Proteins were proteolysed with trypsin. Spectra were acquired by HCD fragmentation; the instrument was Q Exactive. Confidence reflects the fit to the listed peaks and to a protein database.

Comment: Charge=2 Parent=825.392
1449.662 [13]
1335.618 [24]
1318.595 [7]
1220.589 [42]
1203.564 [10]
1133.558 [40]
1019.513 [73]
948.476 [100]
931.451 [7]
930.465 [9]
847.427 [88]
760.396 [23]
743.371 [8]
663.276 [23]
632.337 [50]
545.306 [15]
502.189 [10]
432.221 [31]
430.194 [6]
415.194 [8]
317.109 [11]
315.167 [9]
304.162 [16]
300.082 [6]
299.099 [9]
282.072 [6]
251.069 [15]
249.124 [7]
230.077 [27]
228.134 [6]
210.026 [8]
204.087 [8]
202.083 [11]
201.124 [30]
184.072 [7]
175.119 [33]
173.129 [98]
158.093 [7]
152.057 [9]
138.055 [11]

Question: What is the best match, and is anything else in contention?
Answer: SLNDSNATSQSLQER
Probability: 0.99
Next best: nothing close

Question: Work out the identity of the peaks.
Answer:
175.119 y1
304.162 y2
432.221 y3
545.306 y4
632.337 y5
760.396 y6
847.427 y7
948.476 y8
1019.513 y9
1133.558 y10
1220.589 y11
1335.618 y12
1449.662 y13
201.124 b2
315.167 b3
430.194 b4
158.093 y1-NH3
415.194 y3-NH3
743.371 y6-NH3
930.465 y8-H2O
931.451 y8-NH3
1203.564 y11-NH3
1318.595 y12-NH3
173.129 a2
184.072 SN-H2O internal
202.083 SN internal
228.134 LN internal
230.077 ND internal
299.099 NDS-H2O internal
317.109 NDS internal

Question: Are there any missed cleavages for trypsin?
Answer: No.